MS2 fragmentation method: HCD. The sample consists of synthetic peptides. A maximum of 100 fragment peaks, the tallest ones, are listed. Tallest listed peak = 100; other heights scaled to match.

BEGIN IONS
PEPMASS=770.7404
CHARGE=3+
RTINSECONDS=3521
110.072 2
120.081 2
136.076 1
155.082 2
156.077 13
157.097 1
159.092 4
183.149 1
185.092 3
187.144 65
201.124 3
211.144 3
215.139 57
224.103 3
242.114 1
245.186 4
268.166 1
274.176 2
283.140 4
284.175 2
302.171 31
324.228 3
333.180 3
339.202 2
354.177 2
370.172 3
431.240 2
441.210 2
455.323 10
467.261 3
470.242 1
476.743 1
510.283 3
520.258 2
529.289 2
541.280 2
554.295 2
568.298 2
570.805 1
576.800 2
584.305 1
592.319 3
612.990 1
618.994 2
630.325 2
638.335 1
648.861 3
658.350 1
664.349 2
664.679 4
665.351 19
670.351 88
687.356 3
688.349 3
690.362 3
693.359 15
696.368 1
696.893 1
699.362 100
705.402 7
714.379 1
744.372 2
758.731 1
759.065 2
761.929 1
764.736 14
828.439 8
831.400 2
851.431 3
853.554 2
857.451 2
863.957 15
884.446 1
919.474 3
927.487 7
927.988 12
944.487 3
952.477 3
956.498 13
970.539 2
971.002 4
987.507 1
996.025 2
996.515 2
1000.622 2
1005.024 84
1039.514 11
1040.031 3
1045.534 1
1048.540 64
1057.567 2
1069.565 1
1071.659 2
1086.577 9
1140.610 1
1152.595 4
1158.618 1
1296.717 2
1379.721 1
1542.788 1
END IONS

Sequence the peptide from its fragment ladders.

Precursor neutral mass is 2309.199 Da (m/z 770.7404, charge state 3+).

y ladder as read from the C-terminus, with water plus a proton (19.018) as the base:
y1 156.077: +137.059 = H
y2 284.175: +128.098 = K
y3 431.240: +147.065 = F
y4 568.298: +137.058 = H
y5 665.351: +97.053 = P
y6 851.431: +186.080 = W
y7 952.477: +101.046 = T
y8 1039.514: +87.037 = S
y9 1152.595: +113.081 = L/I
y11 1379.721: +227.126 = possibly A + R, or L/I + N, or Q + V
y12 1542.788: +163.067 = Y
Interval from the last y ion to the full peptide (MH+): 767.42 = residues not identified by this step

b series from the N-terminal end, starting value H+ (1.007):
b2 215.139: +214.132 = possibly L/I + T
b3 302.171: +87.032 = S
b? 584.305: +282.134 = residues not identified by this step
b? 1045.534: +461.229 = residues not identified by this step
b? 1158.618: +113.084 = L/I

Between the cleavages of b 584.305 and y 1542.788, by the precursor mass: 184.12 = possibly A + L/I
Between the cleavages of b 1045.534 and y 1379.721, by the precursor mass: 114.04 = N

That gives <gap 214.132>S<gap 282.134><gap 184.12>YNLLSTWPHFKH; these steps do not settle the rest. L is written for L/I.

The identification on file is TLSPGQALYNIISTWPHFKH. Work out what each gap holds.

TL weighs 214.132, for the gap of 214.132.
PGQ weighs 282.133, for the gap of 282.134.
AL weighs 184.121, for the gap of 184.12.
The whole peptide comes to 2309.196 Da, against 2309.199 measured.

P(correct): 99%
Ion assignments: 699.362 (y18 3+) | 670.351 (y17 3+) | 1005.024 (y17 2+) | 187.144 (a2) | 1048.540 (y18 2+) | 215.139 (b2) | 302.171 (b3) | 665.351 (y5) | 863.957 (y14 2+) | 764.736 (p-H2O 3+) | 956.498 (y16 2+) | 156.077 (y1) | 927.988 (y15 2+) | 1039.514 (y8) | 828.439 (y13 2+) | 159.092 (Imm-W) | 1152.595 (y9) | 283.140 (PGQ internal) | 370.172 (SPGQ internal) | 851.431 (y6) | 224.103 (SPG-H2O internal) | 952.477 (y7) | 510.283 (PHFK internal) | 333.180 (y5 2+) | 1040.031 (y18-NH3 2+) | 201.124 (LS internal) | 690.362 (y11 2+) | 467.261 (PGQAL internal) | 185.092 (SP internal) | 919.474 (y15-NH3 2+) | 576.800 (y9 2+) | 520.258 (y8 2+) | 431.240 (y3) | 354.177 (PGQA internal) | 996.515 (y17-NH3 2+) | 120.081 (Imm-F) | 284.175 (y2) | 630.325 (PGQALY internal) | 568.298 (y4) | 110.072 (Imm-H) | 274.176 (a3) | 155.082 (PG internal) | 996.025 (y17-H2O 2+) | 157.097 (SP-CO internal) | 1158.618 (b11) | 242.114 (SPG internal) | 136.076 (Imm-Y) | 584.305 (b6) | 1045.534 (b10) | 1379.721 (y11) | 1542.788 (y12) | 1069.565 (b19-NH3 2+) | 1140.610 (b11-H2O) | 476.743 (y7 2+)